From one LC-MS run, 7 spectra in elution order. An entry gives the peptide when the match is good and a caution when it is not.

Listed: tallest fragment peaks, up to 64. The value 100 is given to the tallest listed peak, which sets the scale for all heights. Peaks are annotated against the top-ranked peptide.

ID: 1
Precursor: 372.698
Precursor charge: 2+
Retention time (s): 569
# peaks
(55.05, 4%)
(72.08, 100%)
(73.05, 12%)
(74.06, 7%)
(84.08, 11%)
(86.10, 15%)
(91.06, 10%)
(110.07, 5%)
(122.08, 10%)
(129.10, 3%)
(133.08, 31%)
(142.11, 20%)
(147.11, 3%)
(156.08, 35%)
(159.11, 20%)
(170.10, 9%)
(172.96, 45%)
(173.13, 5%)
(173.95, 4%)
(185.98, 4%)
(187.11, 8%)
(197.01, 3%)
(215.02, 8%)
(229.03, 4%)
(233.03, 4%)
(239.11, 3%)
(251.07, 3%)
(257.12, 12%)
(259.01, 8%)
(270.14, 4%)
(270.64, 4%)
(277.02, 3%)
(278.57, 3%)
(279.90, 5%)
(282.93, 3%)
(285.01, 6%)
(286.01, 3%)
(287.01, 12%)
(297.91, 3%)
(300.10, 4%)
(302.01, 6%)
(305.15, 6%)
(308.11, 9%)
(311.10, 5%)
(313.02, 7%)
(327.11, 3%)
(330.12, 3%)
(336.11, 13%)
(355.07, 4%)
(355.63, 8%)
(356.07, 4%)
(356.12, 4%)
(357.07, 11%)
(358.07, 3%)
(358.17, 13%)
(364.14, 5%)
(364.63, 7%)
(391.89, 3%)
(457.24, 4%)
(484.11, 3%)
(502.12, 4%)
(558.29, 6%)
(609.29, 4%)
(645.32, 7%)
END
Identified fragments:
156.08 y1
257.12 y2
358.17 y3
457.24 y4
558.29 y5
645.32 y6
187.11 b2
239.11 y2-H2O
270.64 y5-H2O++
270.14 b3-H2O
159.11 a2
72.08 V immonium
74.06 T immonium
110.07 H immonium
Plausible peptides:
- VSTVTTH, 99%

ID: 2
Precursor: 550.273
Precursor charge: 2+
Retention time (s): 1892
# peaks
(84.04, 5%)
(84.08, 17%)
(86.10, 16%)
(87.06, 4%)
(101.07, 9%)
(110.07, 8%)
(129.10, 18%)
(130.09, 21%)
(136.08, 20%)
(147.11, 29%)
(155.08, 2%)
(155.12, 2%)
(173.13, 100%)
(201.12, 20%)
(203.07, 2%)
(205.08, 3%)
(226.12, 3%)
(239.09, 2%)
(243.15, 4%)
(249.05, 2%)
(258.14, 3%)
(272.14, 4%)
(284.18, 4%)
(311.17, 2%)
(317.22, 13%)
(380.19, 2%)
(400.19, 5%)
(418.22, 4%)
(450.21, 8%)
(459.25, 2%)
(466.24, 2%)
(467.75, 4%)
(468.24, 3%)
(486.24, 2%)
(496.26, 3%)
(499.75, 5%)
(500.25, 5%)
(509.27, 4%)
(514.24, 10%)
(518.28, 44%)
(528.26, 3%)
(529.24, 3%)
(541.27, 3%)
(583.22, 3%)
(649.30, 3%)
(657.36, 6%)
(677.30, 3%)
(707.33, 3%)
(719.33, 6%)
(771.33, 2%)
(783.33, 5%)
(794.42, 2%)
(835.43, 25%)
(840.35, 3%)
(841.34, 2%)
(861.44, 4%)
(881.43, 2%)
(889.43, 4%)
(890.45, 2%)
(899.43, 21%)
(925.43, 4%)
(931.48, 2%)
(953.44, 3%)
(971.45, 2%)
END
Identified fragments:
147.11 y1
317.22 y3
899.43 y8
450.21 y8++
499.75 y9++
201.12 b2
258.14 b3
783.33 b7
840.35 b8
953.44 b9
129.10 y1-H2O
130.09 y1-NH3
835.43 y8-CH4SO
418.22 y8-CH4SO++
467.75 y9-CH4SO++
719.33 b7-CH4SO
889.43 b9-CH4SO
173.13 a2
518.28 parent-CH4SO++
541.27 parent-H2O++
84.04 Q-NH3 immonium
84.08 K-NH3 immonium
86.10 L/I immonium
101.07 Q immonium
500.25 y9++ isotope
Plausible peptides:
- TVGQLM(+15.99)DGLK with a sodium ion in place of a proton (+21.982 Da) (unlocalised), 90%

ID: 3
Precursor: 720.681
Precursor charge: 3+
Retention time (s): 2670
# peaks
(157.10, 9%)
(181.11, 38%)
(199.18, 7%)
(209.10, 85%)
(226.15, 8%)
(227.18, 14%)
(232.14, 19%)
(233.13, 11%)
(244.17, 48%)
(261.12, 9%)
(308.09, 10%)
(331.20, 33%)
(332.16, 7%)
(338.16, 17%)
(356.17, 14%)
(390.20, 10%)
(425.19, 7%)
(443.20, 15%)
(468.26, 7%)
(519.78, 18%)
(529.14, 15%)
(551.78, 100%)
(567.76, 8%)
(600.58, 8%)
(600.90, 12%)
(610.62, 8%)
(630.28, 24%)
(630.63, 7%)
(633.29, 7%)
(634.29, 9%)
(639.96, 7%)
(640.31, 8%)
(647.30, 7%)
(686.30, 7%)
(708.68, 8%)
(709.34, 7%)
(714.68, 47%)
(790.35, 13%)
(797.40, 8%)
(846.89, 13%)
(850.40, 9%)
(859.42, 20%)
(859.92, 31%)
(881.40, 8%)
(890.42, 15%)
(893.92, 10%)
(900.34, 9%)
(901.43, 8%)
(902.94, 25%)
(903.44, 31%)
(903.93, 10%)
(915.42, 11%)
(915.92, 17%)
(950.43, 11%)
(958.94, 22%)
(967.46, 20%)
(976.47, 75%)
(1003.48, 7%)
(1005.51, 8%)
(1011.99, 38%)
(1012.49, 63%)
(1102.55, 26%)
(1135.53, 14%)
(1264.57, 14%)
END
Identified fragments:
244.17 y2
331.20 y3
468.26 y4
890.42 y8
1135.53 y11
1264.57 y12
859.42 y17++
902.94 y18++
976.47 y19++
1011.99 y20++
209.10 b2
356.17 b3
443.20 b4
797.40 b8
790.35 b16++
846.89 b17++
915.42 b18++
958.94 b19++
226.15 y2-H2O
157.10 y3-H2O++
893.92 y18-H2O++
967.46 y19-H2O++
1003.48 y20-NH3++
338.16 b3-H2O
425.19 b4-H2O
390.20 b8-H2O++
181.11 a2
714.68 parent-H2O+++
332.16 int. FSP
859.92 y17++ isotope
903.44 y18++ isotope
915.92 b18++ isotope
1012.49 y20++ isotope
Plausible peptides:
- HAFSPVASVESASGETLHSPK + a sodium ion in place of a proton (+21.982 Da) (site open), 90%

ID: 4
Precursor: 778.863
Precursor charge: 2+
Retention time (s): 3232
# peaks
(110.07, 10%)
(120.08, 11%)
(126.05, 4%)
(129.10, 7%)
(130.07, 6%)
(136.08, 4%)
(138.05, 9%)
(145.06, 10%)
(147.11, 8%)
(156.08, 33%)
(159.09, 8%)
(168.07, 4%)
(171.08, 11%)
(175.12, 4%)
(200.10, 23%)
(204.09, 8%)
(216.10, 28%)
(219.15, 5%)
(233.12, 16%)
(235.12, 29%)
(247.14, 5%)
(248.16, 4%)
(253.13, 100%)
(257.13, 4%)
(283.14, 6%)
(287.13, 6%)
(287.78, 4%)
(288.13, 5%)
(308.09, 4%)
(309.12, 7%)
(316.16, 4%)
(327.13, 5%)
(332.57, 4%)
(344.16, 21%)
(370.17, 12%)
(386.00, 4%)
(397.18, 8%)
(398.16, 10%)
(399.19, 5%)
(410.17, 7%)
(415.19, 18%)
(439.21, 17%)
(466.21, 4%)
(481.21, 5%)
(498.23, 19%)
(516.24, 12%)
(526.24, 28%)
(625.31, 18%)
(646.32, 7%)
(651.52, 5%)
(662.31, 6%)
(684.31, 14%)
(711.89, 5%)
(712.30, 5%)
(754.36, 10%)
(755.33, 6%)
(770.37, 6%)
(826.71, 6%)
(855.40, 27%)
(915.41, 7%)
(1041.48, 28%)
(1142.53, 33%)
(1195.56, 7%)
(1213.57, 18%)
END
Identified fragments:
156.08 y1
253.13 y2
439.21 y3
526.24 y4
625.31 y5
754.36 y6
855.40 y7
1041.48 y8
1142.53 y9
1213.57 y10
145.06 b2
216.10 b3
344.16 b4
415.19 b5
516.24 b6
235.12 y2-H2O
1195.56 y10-H2O
662.31 y11-H2O++
327.13 b4-NH3
397.18 b5-H2O
398.16 b5-NH3
498.23 b6-H2O
684.31 b7-H2O
316.16 a4
200.10 int. AQ
257.13 int. GAQ
288.13 int. TW
110.07 H immonium
159.09 W immonium
Plausible peptides:
- SGAQATWTEVSWPH, 99%

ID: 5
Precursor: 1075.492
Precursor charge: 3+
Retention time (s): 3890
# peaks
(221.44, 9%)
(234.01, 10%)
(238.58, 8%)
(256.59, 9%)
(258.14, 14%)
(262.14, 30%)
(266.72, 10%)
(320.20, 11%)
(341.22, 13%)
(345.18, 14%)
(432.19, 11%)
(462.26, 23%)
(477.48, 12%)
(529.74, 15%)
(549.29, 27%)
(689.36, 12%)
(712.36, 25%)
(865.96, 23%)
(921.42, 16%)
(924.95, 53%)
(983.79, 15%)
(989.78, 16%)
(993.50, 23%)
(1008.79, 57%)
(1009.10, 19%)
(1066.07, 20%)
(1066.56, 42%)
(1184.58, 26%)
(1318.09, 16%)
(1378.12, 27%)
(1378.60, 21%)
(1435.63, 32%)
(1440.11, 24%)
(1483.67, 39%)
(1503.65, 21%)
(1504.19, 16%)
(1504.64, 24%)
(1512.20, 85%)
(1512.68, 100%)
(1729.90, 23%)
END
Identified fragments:
262.14 y2
462.26 y4
549.29 y5
712.36 y6
1378.60 y25++
1435.63 y26++
989.78 y27+++
1512.68 y28++
1008.79 y28+++
258.14 b3
1503.65 y28-H2O++
1504.19 y28-NH3++
345.18 int. GSSL
Plausible peptides:
- SLGPNTCSSNGSSLYFIHGPNLYCYSSIDK, 90%

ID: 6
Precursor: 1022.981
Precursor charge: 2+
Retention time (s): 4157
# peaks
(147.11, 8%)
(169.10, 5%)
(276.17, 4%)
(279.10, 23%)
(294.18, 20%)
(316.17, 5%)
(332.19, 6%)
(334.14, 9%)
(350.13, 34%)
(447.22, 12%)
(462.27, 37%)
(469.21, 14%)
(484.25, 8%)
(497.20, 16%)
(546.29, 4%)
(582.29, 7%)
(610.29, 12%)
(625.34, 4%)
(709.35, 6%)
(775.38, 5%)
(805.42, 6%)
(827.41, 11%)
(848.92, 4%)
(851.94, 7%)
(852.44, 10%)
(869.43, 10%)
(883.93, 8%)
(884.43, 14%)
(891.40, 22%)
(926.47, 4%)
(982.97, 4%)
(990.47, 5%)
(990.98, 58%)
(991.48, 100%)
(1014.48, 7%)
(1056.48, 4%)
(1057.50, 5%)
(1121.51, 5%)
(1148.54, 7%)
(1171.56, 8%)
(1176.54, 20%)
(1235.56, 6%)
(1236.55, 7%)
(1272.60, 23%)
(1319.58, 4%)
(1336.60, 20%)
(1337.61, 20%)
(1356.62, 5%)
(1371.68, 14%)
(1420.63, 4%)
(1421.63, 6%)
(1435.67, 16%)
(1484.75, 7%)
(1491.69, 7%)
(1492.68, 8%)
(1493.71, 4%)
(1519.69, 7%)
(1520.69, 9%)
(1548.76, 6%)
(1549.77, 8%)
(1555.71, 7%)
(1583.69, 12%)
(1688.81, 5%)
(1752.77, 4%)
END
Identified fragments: none made
Plausible peptides: unidentified

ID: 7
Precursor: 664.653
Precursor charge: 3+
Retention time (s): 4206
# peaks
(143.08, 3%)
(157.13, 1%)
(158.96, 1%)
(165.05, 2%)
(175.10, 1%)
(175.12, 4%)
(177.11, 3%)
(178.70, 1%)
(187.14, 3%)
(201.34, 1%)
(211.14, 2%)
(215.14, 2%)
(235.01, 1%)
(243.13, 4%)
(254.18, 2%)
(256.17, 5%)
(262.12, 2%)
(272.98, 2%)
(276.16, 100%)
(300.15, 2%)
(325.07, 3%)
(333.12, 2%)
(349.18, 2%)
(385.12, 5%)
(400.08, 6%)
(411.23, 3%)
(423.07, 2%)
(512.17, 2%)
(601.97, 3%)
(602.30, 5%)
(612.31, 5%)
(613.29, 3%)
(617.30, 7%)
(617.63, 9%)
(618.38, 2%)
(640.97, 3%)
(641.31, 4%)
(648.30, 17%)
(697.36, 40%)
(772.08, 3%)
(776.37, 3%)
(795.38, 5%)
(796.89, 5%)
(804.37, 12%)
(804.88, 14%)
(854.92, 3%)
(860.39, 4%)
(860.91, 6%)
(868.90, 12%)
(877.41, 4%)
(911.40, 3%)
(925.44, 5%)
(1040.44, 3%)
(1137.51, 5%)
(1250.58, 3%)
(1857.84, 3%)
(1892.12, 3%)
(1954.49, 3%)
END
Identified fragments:
175.12 y1
697.36 y6
349.18 y6++
804.37 y15++
868.90 y16++
925.44 y17++
617.30 y17+++
640.97 y18+++
143.08 b2
256.17 b3
795.38 y15-H2O++
860.39 y16-NH3++
300.15 int. LEG
617.63 y17+++ isotope
641.31 y18+++ isotope
804.88 y15++ isotope
Plausible peptides:
- AALEGFLAALQGDPPQAER plus a calcium ion in place of two protons (+37.947 Da), site not determined, 40%

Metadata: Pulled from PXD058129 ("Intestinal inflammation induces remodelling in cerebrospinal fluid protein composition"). Organism(s): Mus musculus. Sample details: material: cerebrospinal fluid; extract: ENRICH-iST bead enrichment. The proteins underwent trypsin digestion. Measurements were performed with Q Exactive as the instrument.